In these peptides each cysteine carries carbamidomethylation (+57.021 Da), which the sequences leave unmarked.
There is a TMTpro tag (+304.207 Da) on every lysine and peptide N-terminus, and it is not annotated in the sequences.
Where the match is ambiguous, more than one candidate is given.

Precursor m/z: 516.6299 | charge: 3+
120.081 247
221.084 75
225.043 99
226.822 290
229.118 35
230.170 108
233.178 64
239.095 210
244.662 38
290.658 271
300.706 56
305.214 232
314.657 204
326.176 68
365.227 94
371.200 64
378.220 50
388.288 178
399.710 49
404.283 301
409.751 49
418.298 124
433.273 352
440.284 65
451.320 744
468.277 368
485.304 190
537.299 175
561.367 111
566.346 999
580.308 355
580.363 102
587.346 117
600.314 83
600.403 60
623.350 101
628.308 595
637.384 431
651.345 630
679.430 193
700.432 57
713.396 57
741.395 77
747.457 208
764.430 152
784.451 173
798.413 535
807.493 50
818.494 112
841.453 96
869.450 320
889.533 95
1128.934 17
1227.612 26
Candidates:
* YCLGAIDK (75%)
* YCLGALDK (20%)
Leucine and isoleucine cannot be told apart here.
Assigned peaks under the best match: 305.214 cleaved tag, 440.284 a1, 451.320 y1, 468.277 b1, 566.346 y2, 600.314 a2, 628.308 b2, 679.430 y3, 713.396 a3, 741.395 b3, 798.413 b4, 807.493 y5, 841.453 a5, 869.450 b5

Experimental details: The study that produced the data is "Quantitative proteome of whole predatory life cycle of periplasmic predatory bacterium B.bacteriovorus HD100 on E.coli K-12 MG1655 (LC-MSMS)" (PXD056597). Sample source (organism): Bdellovibrio bacteriovorus HD100. Sample details: strain: HD100 and K-12 MG1655; material: cell pellet; genotype: wild type; medium: Ca/HEPES buffer. Protease: trypsin. Source instrument: Orbitrap Fusion Lumos.